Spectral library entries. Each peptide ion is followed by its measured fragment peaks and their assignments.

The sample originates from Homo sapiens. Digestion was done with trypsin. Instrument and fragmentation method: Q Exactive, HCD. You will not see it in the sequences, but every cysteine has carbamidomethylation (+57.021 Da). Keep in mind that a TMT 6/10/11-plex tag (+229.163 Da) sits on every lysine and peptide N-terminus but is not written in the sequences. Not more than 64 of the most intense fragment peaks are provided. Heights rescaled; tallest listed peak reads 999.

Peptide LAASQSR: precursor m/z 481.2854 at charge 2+
120.081 <35>
158.093 <267> "y1-NH3"
173.149 <37>
175.119 <440> "y1"
186.152 <33>
188.159 <112>
198.087 <38>
202.118 <26>
216.098 <90>
218.641 <45>
230.159 <34>
230.170 <999> "tag ion"
230.182 <26>
245.124 <98> "y2-NH3"
248.181 <465>
262.150 <35> "y2"
273.211 <26>
301.207 <113>
315.260 <185> "a1"
330.232 <30>
343.254 <219> "b1"
355.173 <26>
358.227 <101>
369.218 <31>
373.183 <27> "y3-NH3"
376.277 <153>
386.259 <28>
386.295 <31> "a2"
414.293 <259> "b2"
424.248 <26>
436.275 <123>
437.746 <29>
448.741 <112>
460.216 <29> "y4-NH3"
472.280 <41> "prec-H2O(2+)"
477.239 <37> "y4"
485.329 <275> "b3"
488.268 <50>
491.300 <32>
546.271 <174>
548.278 <80> "y5"
554.347 <105> "b4-H2O"
572.319 <29>
572.362 <183> "b4"
579.337 <27>
601.303 <26> "y6-H2O"
603.294 <39>
606.791 <37>
619.319 <179> "y6"
620.315 <33>
635.300 <41>
642.308 <40>
642.813 <116>
672.423 <29> "a5"
700.416 <82> "b5"
732.396 <135>
738.348 <33>
740.355 <43>
742.357 <46>
767.671 <27>
786.417 <31>
803.438 <361>
804.438 <445>
806.447 <297>
ID confidence: very strong

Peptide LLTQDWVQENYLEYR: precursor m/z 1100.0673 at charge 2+
136.075 <108> "imm(Y)"
138.055 <145>
158.092 <66> "y1-NH3"
159.091 <86> "imm(W)"
168.064 <39>
173.149 <90>
175.118 <208> "y1"
186.152 <69>
204.086 <60>
206.092 <23>
228.134 <24> "internal-VQ"
230.170 <999> "tag ion"
244.092 <72> "internal-QD"
248.180 <64>
258.108 <56> "internal-QE"
298.176 <24>
315.259 <335> "a1"
321.155 <92> "y2-NH3"
338.181 <356> "y2"
343.253 <616> "b1"
345.139 <22> "internal-TQD"
372.150 <29> "internal-QEN"
376.274 <78>
428.342 <54> "a2"
456.336 <302> "b2"
517.822 <54>
529.389 <27> "a3"
557.384 <121> "b3"
574.412 <26>
580.307 <47> "y4"
623.861 <83>
665.383 <29>
667.432 <23> "b4-H2O"
674.388 <86>
685.444 <81> "b4"
715.411 <23>
743.368 <59> "y5"
759.435 <81>
800.470 <557> "b5"
806.475 <56>
840.389 <54> "y6-NH3"
857.413 <117> "y6"
939.485 <22>
958.548 <29> "a6"
986.457 <40> "y7"
986.546 <120> "b6"
1085.619 <119> "b7"
1091.556 <53> "prec-NH3(2+)"
1114.511 <48> "y8"
1115.516 <52> "y8 iso1"
1213.565 <27>
1213.678 <63> "b8"
1343.732 <25>
1399.657 <285> "y10"
1400.664 <306> "y10 iso1"
1456.748 <23> "b10"
1515.689 <112>
1626.723 <48>
1642.738 <52> "y12"
1743.788 <123> "y13"
1856.866 <91> "y14"
1970.972 <27>
2027.966 <97>
2045.002 <183>
ID confidence: very strong

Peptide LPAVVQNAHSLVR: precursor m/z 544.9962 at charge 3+
120.081 <196>
136.076 <119>
158.092 <81> "y1-NH3"
169.097 <134> "internal-PA"
173.128 <56> "internal-SL-CO"
173.149 <55>
175.119 <348> "y1"
201.123 <61> "internal-SL"
209.103 <52> "internal-AH"
225.098 <69> "internal-HS"
226.082 <52>
230.170 <892> "tag ion"
248.181 <370>
257.161 <58> "y2-NH3"
268.166 <90> "internal-PAV"
297.180 <52> "y5-H2O(2+)"
306.185 <108> "y5(2+)"
315.259 <255> "a1"
315.674 <63>
337.151 <77>
343.254 <680> "b1"
365.238 <278>
376.275 <459>
387.271 <66> "y3"
430.747 <75>
433.297 <202>
440.306 <76> "b2"
444.241 <78>
444.743 <82>
447.314 <57>
474.303 <340> "y4"
483.348 <175> "a3"
486.787 <74>
487.288 <118>
489.359 <168>
501.288 <159>
506.318 <111>
511.344 <999> "b3"
536.805 <175>
548.325 <93>
560.397 <135>
572.823 <55>
582.418 <232> "a4"
610.412 <953> "b4"
611.362 <254> "y5"
631.432 <117>
670.335 <58>
682.398 <176> "y6"
692.381 <50>
709.480 <230> "b5"
711.386 <56>
737.938 <63>
738.939 <92>
762.388 <48>
784.418 <57>
796.443 <254> "y7"
837.537 <69> "b6"
853.443 <49>
871.459 <74>
906.487 <50> "y8-H2O"
907.475 <143> "y8-NH3"
924.501 <199> "y8"
935.476 <56>
1023.565 <91> "y9"
ID confidence: very strong

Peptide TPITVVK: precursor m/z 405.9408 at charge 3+
159.795 <12>
171.149 <60>
173.128 <86> "internal-TV-CO"
175.119 <13>
175.156 <28>
176.160 <29>
183.150 <15>
186.581 <13>
188.160 <25>
196.977 <14>
200.642 <184>
201.114 <11>
201.123 <21> "internal-TV"
206.790 <13>
209.904 <12>
210.322 <14>
211.795 <14>
214.639 <17>
230.170 <378> "tag ion"
232.216 <12>
248.181 <15>
257.183 <22>
287.192 <135>
287.205 <15>
298.702 <24>
303.223 <112> "a1"
312.698 <20>
318.236 <14>
331.218 <852> "b1"
331.255 <30>
335.548 <15>
340.764 <16>
348.236 <21>
359.247 <18> "y1-NH3"
366.270 <18>
376.276 <999> "y1"
384.245 <130>
386.260 <26> "y5-NH3(2+)"
410.260 <22> "b2-H2O"
428.272 <31> "b2"
445.295 <16>
475.344 <867> "y2"
475.379 <28>
513.360 <163> "a3"
533.241 <17>
539.339 <71>
541.355 <312> "b3"
542.791 <22>
574.411 <165> "y3"
598.376 <61>
606.316 <17>
606.380 <24>
614.408 <34> "a4"
619.094 <18>
624.392 <334> "b4-H2O"
642.403 <215> "b4"
652.425 <18>
668.786 <18>
675.460 <81> "y4"
723.463 <19> "b5-H2O"
725.652 <19>
741.468 <20> "b5"
785.093 <19>
924.024 <17>
ID confidence: very strong